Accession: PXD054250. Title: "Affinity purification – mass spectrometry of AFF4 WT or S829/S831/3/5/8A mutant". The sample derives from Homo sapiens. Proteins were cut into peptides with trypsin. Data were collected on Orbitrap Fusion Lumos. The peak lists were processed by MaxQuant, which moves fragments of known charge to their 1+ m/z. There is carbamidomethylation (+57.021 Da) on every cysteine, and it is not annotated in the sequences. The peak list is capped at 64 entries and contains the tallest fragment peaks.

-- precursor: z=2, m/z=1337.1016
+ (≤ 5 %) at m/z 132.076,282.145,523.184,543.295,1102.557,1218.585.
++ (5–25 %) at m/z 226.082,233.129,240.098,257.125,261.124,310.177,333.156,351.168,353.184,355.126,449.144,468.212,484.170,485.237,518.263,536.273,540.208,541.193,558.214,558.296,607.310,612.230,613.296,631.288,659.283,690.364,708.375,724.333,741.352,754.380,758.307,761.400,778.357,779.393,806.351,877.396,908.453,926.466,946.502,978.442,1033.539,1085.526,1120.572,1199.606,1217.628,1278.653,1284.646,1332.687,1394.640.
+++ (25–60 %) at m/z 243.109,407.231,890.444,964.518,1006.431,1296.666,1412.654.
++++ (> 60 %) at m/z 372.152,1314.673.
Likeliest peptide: NQEIQQGEDAFPPSS[Phospho]PLFAEPYK picked at isotope +1 (prob. 90%); else NQEIQQGEDAFPPS[Phospho]SPLFAEPYK picked at isotope +1 (prob. 5%)
The doubt is over which residue is modified.
Mods: phosphorylation on S15 | Protein match: AF4/FMR2 family member 4 (AFF4, Q9UHB7) | Location: 18-40 | Species: Homo sapiens
What each peak is (best match): {"310.177": "y2", "407.231": "y3", "536.273": "y4", "607.310": "y5", "754.380": "y6", "964.518": "y8", "1412.654": "y12", "243.109": "b2", "372.152": "b3", "485.237": "b4", "613.296": "b5", "741.352": "b6", "518.263": "y4-H2O", "946.502": "y8-H2O", "1033.539": "y9-H3PO4", "1120.572": "y10-H3PO4", "1217.628": "y11-H3PO4", "1314.673": "y12-H3PO4", "1394.640": "y12-H2O", "226.082": "b2-NH3", "355.126": "b3-NH3", "468.212": "b4-NH3", "724.333": "b6-NH3", "233.129": "int. PY-CO", "257.125": "int. QQ", "261.124": "int. PY", "282.145": "int. PPS", "449.144": "int. PPSS[Phospho]", "558.296": "int. PLFAE", "659.283": "int. PPSS[Phospho]PL"}